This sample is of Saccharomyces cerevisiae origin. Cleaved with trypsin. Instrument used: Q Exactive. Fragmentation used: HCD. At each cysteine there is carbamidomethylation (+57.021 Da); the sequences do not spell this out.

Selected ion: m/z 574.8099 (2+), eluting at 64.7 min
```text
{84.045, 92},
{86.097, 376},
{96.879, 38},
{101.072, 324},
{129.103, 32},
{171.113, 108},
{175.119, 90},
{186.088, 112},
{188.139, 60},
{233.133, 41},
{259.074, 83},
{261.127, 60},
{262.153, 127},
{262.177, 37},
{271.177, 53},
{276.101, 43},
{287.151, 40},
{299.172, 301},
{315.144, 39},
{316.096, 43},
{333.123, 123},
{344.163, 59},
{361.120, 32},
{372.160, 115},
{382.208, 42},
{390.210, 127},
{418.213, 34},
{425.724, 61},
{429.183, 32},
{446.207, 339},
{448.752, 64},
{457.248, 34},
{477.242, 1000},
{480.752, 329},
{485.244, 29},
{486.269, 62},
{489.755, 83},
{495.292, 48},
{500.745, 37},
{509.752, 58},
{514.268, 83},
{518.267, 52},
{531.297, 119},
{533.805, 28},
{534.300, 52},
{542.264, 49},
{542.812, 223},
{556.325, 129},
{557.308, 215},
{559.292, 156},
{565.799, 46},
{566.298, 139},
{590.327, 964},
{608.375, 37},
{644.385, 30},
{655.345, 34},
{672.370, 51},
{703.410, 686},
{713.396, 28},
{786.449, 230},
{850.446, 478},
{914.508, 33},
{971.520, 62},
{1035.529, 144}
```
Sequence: LGQM[+15.9949]IISQSR (prob. 99%)
Calculated monoisotopic mass: 1147.6019 Da | Mass error: +2.9 ppm | Bonds covered: 9 of 9 | Protein: Enhancer of mRNA-decapping protein 3 (EDC3, P39998) | Protein's organism: Saccharomyces cerevisiae | Order not fixed by the main ion series: none
Annotation: 84.045 -> immonium Q-NH3, 86.097 -> immonium L/I, 101.072 -> immonium Q, 171.113 -> b2+, 175.119 -> y1+, 186.088 -> internal-GQ, 233.133 -> internal-M[+15.9949]I-CO, 261.127 -> internal-M[+15.9949]I, 262.153 -> y2+, 271.177 -> a3+, 276.101 -> internal-QM[+15.9949], 287.151 -> y5-NH3++, 299.172 -> b3+, 333.123 -> internal-GQM[+15.9949], 382.208 -> b4-CH4SO+, 390.210 -> y3+, 418.213 -> a4+, 425.724 -> y7++, 429.183 -> b4-NH3+, 446.207 -> b4+, 477.242 -> y4+, 480.752 -> y8-H2O++, 486.269 -> y9-CH4SO++, 489.755 -> y8++, 495.292 -> b5-CH4SO+, 509.752 -> y9-NH3++, 518.267 -> y9++, 531.297 -> a5+, 542.264 -> b5-NH3+, 542.812 -> parent-CH4SO++, 559.292 -> b5+, 565.799 -> parent-H2O++, 566.298 -> parent-NH3++, 590.327 -> y5+, 608.375 -> b6-CH4SO+, 644.385 -> a6+, 655.345 -> b6-NH3+, 672.370 -> b6+, 703.410 -> y6+, 786.449 -> y7-CH4SO+, 850.446 -> y7+, 914.508 -> y8-CH4SO+, 1035.529 -> y9+